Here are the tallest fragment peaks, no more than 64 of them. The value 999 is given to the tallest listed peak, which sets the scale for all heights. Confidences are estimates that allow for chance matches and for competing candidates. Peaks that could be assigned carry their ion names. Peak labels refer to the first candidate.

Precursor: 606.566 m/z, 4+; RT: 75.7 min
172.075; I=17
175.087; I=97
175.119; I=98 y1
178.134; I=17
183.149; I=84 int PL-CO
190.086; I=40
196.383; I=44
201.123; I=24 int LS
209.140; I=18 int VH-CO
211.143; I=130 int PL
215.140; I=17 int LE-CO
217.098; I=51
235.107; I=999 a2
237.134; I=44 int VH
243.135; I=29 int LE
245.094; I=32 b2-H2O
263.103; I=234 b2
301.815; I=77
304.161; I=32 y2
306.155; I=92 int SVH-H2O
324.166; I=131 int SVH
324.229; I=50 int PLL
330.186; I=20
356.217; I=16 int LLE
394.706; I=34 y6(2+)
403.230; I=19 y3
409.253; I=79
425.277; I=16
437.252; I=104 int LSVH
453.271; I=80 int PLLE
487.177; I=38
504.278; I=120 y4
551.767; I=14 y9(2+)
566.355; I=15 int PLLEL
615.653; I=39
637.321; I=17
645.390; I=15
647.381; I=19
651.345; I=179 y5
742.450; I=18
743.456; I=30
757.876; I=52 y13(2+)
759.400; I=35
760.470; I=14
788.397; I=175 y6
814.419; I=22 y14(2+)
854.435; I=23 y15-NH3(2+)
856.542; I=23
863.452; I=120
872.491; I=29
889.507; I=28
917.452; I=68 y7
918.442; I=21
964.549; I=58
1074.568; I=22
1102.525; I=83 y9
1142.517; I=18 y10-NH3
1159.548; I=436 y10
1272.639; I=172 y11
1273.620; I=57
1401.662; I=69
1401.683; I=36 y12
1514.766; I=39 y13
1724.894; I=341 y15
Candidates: {"DFLSVHPLLELGGQEHFTVER": 0.99}
Elemental formula: C110H167N29O33; Share of listed intensity explained: 79%; Cleavages seen: 15 of 20; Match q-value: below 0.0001; Order taken from the database: D1-F2, L3-H6, G13-Q14

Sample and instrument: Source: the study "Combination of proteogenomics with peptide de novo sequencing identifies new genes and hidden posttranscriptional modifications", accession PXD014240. Sample species: Sordaria macrospora. Peptides were generated by digestion with trypsin.